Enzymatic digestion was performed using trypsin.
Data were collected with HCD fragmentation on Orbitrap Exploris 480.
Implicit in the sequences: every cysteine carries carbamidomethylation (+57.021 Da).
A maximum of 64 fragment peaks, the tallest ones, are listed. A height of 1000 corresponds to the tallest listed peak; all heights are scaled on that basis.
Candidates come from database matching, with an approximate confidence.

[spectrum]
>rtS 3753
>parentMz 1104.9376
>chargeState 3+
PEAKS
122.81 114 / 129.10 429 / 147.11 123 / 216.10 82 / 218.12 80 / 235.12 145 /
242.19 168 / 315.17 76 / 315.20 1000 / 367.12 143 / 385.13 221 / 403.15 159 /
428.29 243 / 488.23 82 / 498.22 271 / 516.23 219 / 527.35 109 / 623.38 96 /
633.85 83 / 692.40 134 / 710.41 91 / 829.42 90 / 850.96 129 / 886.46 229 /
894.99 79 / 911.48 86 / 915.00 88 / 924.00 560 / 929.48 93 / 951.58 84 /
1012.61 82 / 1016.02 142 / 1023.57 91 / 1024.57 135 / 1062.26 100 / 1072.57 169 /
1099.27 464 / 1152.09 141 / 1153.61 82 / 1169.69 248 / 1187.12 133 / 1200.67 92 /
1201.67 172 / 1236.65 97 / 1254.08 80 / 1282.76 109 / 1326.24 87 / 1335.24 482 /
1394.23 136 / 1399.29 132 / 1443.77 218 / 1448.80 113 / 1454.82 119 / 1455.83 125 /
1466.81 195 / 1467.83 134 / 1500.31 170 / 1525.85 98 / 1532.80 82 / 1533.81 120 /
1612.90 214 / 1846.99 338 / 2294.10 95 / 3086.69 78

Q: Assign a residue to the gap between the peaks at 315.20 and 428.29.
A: Taking the difference yields 113.09, in agreement with leucine or isoleucine (L/I), residue mass 113.08.

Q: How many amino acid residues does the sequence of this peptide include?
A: It has 33 residues.

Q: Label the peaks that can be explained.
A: 147.11: y1 +K | 315.20: y3 +PA | 428.29: y4 +L | 527.35: y5 +V | 1169.69: y12 | 1282.76: y13 +L | 1454.82: y15 +GD | 1525.85: y16 +A | 1612.90: y17 +S | 1846.99: y19 +PH | 924.00: y19(2+) | 1201.67: y24(2+) | 1335.24: y27(2+) +PVA | 1399.29: y28(2+) +K | 1455.83: y29(2+) +L | 1023.57: y31(3+) +GT | 403.15: b4 | 516.23: b5 +L | 911.48: b9 | 1024.57: b10 +I | 1153.61: b11 +E | 633.85: b12(2+) +L | 1466.81: b14 +SL | 850.96: b16(2+) +PH | 1016.02: b20(2+) | 1072.57: b21(2+) +L | 1187.12: b24(2+) +SAA | 1236.65: b25(2+) +V | 129.10: y1-18 | 915.00: y19-18(2+) | 1326.24: y27-18(2+) | 385.13: b4-18 | 498.22: b5-18 | 1448.80: b14-18 | 488.23: a5 | 1099.27: parent-17(3+) | 216.10: internal-SQ | 235.12: internal-PH | 242.19: internal-LK | 315.17: internal-VSQ | 623.38: internal-PVAIEL

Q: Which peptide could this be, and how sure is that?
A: EDGTLKPVAIELSLPHSAGDLSAAVSQVVLPAK
Certainty: 0.99